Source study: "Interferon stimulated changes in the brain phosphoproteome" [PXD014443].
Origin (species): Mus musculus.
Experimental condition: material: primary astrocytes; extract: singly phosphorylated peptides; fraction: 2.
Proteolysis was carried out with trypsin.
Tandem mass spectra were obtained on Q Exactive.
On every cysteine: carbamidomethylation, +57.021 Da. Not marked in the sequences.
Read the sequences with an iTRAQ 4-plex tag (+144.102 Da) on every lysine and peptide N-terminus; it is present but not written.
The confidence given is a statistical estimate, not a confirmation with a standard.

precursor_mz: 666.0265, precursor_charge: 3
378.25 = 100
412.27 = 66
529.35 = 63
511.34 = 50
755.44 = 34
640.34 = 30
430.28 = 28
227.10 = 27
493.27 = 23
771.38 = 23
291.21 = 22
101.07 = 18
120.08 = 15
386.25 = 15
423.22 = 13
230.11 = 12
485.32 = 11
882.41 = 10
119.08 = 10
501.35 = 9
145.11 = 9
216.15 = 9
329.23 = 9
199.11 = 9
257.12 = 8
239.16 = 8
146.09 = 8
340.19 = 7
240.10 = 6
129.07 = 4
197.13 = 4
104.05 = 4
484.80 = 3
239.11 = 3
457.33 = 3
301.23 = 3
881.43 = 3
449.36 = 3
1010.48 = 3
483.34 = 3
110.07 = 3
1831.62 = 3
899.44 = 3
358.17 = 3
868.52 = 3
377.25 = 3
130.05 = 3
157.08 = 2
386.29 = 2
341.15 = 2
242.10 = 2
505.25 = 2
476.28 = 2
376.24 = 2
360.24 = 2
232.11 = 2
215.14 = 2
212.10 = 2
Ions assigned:
101.07,imm. Q
104.05,imm. M
120.08,imm. F
145.11,intact tag
197.13,VP internal
199.11,PE-CO internal
212.10,TQ-H2O internal
215.14,LT internal
216.15,b(1)
227.10,PE internal
230.11,TQ internal
257.12,QQ internal
291.21,y(1)
301.23,a(2)
329.23,b(2)
340.19,PEL internal
358.17,TQQ internal
360.24,y(2)-H2O
378.25,y(2)
412.27,b(3)-H2O
430.28,b(3)
493.27,y(3)
501.35,a(4)
505.25,y(7)-H2O(2+)
511.34,b(4)-H2O
529.35,b(4)
640.34,y(4)
755.44,b(6)
771.38,y(5)
868.52,b(7)
881.43,y(6)-H2O
882.41,y(6)-NH3
899.44,y(6)
1010.48,y(7)-NH3
Proposed peptides:
1) ALTVPELTQQMFDSK [high]
Formula: C83[13C]6H146N20[15N]2O27S | Precursor error: -0.7 ppm | Intensity explained: 84% | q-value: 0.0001 | Measured neutral mass: 1995.058 Da